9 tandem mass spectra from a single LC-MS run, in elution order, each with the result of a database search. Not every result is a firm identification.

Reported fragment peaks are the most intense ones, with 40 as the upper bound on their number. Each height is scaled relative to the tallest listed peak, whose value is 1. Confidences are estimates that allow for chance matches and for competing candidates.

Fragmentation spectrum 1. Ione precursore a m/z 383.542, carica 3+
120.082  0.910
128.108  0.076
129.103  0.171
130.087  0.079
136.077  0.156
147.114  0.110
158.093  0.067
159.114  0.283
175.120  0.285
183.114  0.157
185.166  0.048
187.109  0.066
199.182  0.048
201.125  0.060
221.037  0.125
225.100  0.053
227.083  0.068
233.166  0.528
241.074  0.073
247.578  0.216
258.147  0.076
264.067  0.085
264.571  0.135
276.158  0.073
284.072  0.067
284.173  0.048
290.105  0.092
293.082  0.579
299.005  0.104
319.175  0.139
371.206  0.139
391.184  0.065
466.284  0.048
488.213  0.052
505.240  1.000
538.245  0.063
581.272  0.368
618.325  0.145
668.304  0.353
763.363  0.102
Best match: none found

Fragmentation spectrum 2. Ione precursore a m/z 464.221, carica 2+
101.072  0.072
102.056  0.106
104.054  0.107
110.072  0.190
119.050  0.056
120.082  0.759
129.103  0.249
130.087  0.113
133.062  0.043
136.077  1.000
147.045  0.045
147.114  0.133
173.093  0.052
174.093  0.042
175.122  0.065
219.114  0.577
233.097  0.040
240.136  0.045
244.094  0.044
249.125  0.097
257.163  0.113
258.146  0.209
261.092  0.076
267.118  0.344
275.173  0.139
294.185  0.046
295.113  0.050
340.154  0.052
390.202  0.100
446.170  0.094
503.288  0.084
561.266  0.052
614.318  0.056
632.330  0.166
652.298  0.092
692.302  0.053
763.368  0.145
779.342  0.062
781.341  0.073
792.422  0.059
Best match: YMELDQK via the M+1 peak (prob. 0.99)
Peak labels:
101.072  0.072 Imm-Q
102.056  0.106 Imm-E
104.054  0.107 Imm-M
110.072  0.190 unknown
119.050  0.056 unknown
120.082  0.759 unknown
129.103  0.249 y1-H2O
130.087  0.113 y1-NH3
133.062  0.043 unknown
136.077  1.000 Imm-Y
147.045  0.045 unknown
147.114  0.133 y1
173.093  0.052 unknown
174.093  0.042 unknown
175.122  0.065 unknown
219.114  0.577 unknown
233.097  0.040 int ME-CO
240.136  0.045 unknown
244.094  0.044 int DQ
249.125  0.097 unknown
257.163  0.113 y2-H2O
258.146  0.209 y2-NH3
261.092  0.076 int ME
267.118  0.344 a2
275.173  0.139 y2
294.185  0.046 unknown
295.113  0.050 b2
340.154  0.052 unknown
390.202  0.100 y3
446.170  0.094 unknown
503.288  0.084 y4
561.266  0.052 unknown
614.318  0.056 y5-H2O
632.330  0.166 y5
652.298  0.092 unknown
692.302  0.053 unknown
763.368  0.145 y6
779.342  0.062 unknown
781.341  0.073 unknown
792.422  0.059 unknown

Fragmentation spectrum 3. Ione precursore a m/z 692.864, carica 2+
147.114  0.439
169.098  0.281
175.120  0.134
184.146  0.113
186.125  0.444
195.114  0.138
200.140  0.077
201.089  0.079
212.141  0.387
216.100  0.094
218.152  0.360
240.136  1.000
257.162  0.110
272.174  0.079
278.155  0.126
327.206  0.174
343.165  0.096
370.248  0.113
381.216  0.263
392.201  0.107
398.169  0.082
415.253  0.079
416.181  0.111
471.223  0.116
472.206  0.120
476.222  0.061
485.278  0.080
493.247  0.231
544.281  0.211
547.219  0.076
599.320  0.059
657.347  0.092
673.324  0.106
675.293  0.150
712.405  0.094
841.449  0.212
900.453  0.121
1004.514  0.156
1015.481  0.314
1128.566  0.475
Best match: AK[+57.0215]IDNLEYYAK (prob. 0.70)
Peak labels:
147.114  0.439 y1
169.098  0.281 unknown
175.120  0.134 unknown
184.146  0.113 unknown
186.125  0.444 unknown
195.114  0.138 unknown
200.140  0.077 y2-H2O
201.089  0.079 unknown
212.141  0.387 unknown
216.100  0.094 unknown
218.152  0.360 y2
240.136  1.000 b2-NH3
257.162  0.110 b2
272.174  0.079 unknown
278.155  0.126 unknown
327.206  0.174 unknown
343.165  0.096 int IDN
370.248  0.113 b3
381.216  0.263 y3
392.201  0.107 unknown
398.169  0.082 unknown
415.253  0.079 unknown
416.181  0.111 unknown
471.223  0.116 unknown
472.206  0.120 int DNLE
476.222  0.061 unknown
485.278  0.080 b4
493.247  0.231 unknown
544.281  0.211 y4
547.219  0.076 unknown
599.320  0.059 b5
657.347  0.092 y10²⁺
673.324  0.106 y5
675.293  0.150 unknown
712.405  0.094 b6
841.449  0.212 b7
900.453  0.121 y7
1004.514  0.156 b8
1015.481  0.314 y8
1128.566  0.475 y9

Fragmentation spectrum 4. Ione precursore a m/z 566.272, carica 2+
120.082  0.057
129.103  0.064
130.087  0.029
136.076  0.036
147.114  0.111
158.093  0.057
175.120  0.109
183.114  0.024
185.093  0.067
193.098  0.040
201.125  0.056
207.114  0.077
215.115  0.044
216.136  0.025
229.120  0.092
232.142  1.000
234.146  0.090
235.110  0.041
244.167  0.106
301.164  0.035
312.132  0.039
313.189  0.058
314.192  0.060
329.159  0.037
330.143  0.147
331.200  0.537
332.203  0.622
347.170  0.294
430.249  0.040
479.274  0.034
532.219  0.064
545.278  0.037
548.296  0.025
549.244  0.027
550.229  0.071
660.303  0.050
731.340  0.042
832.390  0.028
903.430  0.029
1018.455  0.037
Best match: IDATAN[+0.9840]DWPK (prob. 0.90)
Peak labels:
120.082  0.057 unknown
129.103  0.064 y1-H2O
130.087  0.029 y1-NH3
136.076  0.036 unknown
147.114  0.111 y1
158.093  0.057 unknown
175.120  0.109 unknown
183.114  0.024 unknown
185.093  0.067 unknown
193.098  0.040 unknown
201.125  0.056 a2
207.114  0.077 unknown
215.115  0.044 unknown
216.136  0.025 unknown
229.120  0.092 b2
232.142  1.000 unknown
234.146  0.090 unknown
235.110  0.041 unknown
244.167  0.106 y2
301.164  0.035 unknown
312.132  0.039 unknown
313.189  0.058 unknown
314.192  0.060 unknown
329.159  0.037 unknown
330.143  0.147 unknown
331.200  0.537 unknown
332.203  0.622 unknown
347.170  0.294 unknown
430.249  0.040 y3
479.274  0.034 unknown
532.219  0.064 unknown
545.278  0.037 y4
548.296  0.025 unknown
549.244  0.027 unknown
550.229  0.071 unknown
660.303  0.050 y5
731.340  0.042 y6
832.390  0.028 y7
903.430  0.029 y8
1018.455  0.037 y9

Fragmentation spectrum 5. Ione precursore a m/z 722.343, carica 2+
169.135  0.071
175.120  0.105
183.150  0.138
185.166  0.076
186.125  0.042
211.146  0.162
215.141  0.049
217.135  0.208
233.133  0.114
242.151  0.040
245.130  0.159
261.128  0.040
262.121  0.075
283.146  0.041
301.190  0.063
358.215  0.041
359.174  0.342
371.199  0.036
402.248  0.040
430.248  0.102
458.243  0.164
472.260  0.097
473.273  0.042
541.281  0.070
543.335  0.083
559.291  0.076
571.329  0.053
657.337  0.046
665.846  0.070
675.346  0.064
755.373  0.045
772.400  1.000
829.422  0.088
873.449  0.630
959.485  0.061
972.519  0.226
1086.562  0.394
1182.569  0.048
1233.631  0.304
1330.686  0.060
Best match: unknown

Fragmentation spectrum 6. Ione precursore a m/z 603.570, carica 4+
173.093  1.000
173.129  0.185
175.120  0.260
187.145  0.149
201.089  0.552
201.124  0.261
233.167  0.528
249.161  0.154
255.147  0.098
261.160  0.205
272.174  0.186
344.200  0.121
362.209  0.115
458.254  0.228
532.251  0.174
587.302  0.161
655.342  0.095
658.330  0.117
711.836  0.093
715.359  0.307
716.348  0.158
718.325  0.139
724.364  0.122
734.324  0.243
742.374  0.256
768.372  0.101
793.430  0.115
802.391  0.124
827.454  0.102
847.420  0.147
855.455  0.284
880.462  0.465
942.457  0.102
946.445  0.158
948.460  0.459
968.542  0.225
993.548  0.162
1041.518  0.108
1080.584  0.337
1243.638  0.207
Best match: AEAMRPAQSILYSLSTK[+57.0215]QMTK (prob. 0.30) or AEAMRPAQSILYSLSTKQM[+57.0215]TK (prob. 0.05)
Positional isomers that this scan does not fully resolve.
Peak labels, assuming the first:
173.093  1.000 a2
173.129  0.185 unknown
175.120  0.260 unknown
187.145  0.149 unknown
201.089  0.552 b2
201.124  0.261 unknown
233.167  0.528 unknown
249.161  0.154 unknown
255.147  0.098 unknown
261.160  0.205 unknown
272.174  0.186 unknown
344.200  0.121 unknown
362.209  0.115 unknown
458.254  0.228 unknown
532.251  0.174 unknown
587.302  0.161 unknown
655.342  0.095 unknown
658.330  0.117 unknown
711.836  0.093 unknown
715.359  0.307 unknown
716.348  0.158 unknown
718.325  0.139 unknown
724.364  0.122 unknown
734.324  0.243 unknown
742.374  0.256 unknown
768.372  0.101 unknown
793.430  0.115 y6
802.391  0.124 unknown
827.454  0.102 unknown
847.420  0.147 unknown
855.455  0.284 unknown
880.462  0.465 y7
942.457  0.102 b9
946.445  0.158 unknown
948.460  0.459 unknown
968.542  0.225 unknown
993.548  0.162 y8
1041.518  0.108 unknown
1080.584  0.337 y9
1243.638  0.207 y10

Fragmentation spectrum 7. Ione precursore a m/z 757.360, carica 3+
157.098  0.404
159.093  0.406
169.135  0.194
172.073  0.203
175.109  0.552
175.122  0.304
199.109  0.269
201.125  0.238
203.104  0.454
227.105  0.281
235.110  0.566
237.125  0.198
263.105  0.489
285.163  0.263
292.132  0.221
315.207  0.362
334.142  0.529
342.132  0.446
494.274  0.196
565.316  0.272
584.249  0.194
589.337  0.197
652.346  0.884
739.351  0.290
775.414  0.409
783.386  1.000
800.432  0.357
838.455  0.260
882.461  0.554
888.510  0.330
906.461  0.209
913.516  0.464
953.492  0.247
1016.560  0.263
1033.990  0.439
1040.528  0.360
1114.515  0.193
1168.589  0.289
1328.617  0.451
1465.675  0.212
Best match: TTPEDIFHC[+57.0215]QSAVMSATFAR via the M+1 peak (prob. 0.99)
Peak labels:
157.098  0.404 unknown
159.093  0.406 unknown
169.135  0.194 unknown
172.073  0.203 unknown
175.109  0.552 a2
175.122  0.304 y1
199.109  0.269 int TP
201.125  0.238 unknown
203.104  0.454 b2
227.105  0.281 int PE
235.110  0.566 unknown
237.125  0.198 unknown
263.105  0.489 unknown
285.163  0.263 unknown
292.132  0.221 unknown
315.207  0.362 unknown
334.142  0.529 unknown
342.132  0.446 int PED
494.274  0.196 y4
565.316  0.272 y5
584.249  0.194 unknown
589.337  0.197 unknown
652.346  0.884 y6
739.351  0.290 int PEDIFH
775.414  0.409 unknown
783.386  1.000 y7
800.432  0.357 unknown
838.455  0.260 unknown
882.461  0.554 y8
888.510  0.330 unknown
906.461  0.209 unknown
913.516  0.464 unknown
953.492  0.247 y9
1016.560  0.263 unknown
1033.990  0.439 y18²⁺
1040.528  0.360 y10
1114.515  0.193 unknown
1168.589  0.289 y11
1328.617  0.451 y12
1465.675  0.212 y13

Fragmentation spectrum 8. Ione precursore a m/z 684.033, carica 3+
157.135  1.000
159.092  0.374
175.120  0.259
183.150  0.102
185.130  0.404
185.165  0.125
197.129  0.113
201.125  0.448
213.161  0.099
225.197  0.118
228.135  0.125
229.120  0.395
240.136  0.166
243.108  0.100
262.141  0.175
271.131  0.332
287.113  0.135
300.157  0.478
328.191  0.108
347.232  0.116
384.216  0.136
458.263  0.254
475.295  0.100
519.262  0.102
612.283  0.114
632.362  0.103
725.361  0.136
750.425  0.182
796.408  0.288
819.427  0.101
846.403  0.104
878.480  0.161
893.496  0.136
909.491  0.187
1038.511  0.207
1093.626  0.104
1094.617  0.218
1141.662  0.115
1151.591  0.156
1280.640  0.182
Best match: ALDIVEKELC[+57.0215]QFQQSIK via the M+1 peak (prob. 0.99)
Peak labels:
157.135  1.000 a2
159.092  0.374 unknown
175.120  0.259 unknown
183.150  0.102 unknown
185.130  0.404 b2
185.165  0.125 unknown
197.129  0.113 unknown
201.125  0.448 unknown
213.161  0.099 unknown
225.197  0.118 unknown
228.135  0.125 unknown
229.120  0.395 unknown
240.136  0.166 unknown
243.108  0.100 unknown
262.141  0.175 unknown
271.131  0.332 unknown
287.113  0.135 unknown
300.157  0.478 b3
328.191  0.108 int DIV
347.232  0.116 y3
384.216  0.136 unknown
458.263  0.254 y4-NH3
475.295  0.100 y4
519.262  0.102 unknown
612.283  0.114 unknown
632.362  0.103 unknown
725.361  0.136 unknown
750.425  0.182 y6
796.408  0.288 unknown
819.427  0.101 unknown
846.403  0.104 unknown
878.480  0.161 y7
893.496  0.136 unknown
909.491  0.187 unknown
1038.511  0.207 y8
1093.626  0.104 unknown
1094.617  0.218 unknown
1141.662  0.115 unknown
1151.591  0.156 y9
1280.640  0.182 y10

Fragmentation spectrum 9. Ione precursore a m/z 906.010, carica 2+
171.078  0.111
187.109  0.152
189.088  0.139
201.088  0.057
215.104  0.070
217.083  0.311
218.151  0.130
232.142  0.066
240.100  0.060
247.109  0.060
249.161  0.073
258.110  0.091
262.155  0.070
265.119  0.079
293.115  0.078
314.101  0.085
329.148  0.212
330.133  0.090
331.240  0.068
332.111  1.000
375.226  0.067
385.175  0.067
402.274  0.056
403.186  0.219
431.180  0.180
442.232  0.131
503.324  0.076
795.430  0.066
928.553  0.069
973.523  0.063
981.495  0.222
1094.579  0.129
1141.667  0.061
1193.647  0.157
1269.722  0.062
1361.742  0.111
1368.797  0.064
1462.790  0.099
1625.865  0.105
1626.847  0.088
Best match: GQGSIVQNVVNNLIIDK (prob. 0.90)
Peak labels:
171.078  0.111 unknown
187.109  0.152 unknown
189.088  0.139 unknown
201.088  0.057 unknown
215.104  0.070 unknown
217.083  0.311 unknown
218.151  0.130 unknown
232.142  0.066 unknown
240.100  0.060 unknown
247.109  0.060 unknown
249.161  0.073 unknown
258.110  0.091 unknown
262.155  0.070 unknown
265.119  0.079 unknown
293.115  0.078 unknown
314.101  0.085 unknown
329.148  0.212 unknown
330.133  0.090 unknown
331.240  0.068 unknown
332.111  1.000 unknown
375.226  0.067 y3
385.175  0.067 unknown
402.274  0.056 unknown
403.186  0.219 unknown
431.180  0.180 unknown
442.232  0.131 unknown
503.324  0.076 unknown
795.430  0.066 unknown
928.553  0.069 y8
973.523  0.063 unknown
981.495  0.222 unknown
1094.579  0.129 unknown
1141.667  0.061 y10
1193.647  0.157 unknown
1269.722  0.062 y11
1361.742  0.111 unknown
1368.797  0.064 y12
1462.790  0.099 unknown
1625.865  0.105 unknown
1626.847  0.088 unknown

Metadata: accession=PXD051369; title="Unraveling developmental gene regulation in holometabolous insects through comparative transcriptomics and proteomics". The sample was taken from Bombyx mori. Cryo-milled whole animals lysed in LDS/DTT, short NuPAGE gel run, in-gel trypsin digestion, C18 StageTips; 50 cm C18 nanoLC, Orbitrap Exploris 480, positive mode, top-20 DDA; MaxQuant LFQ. Enzyme used for proteolysis: trypsin. How were the spectra acquired? On Orbitrap Exploris 480, using HCD.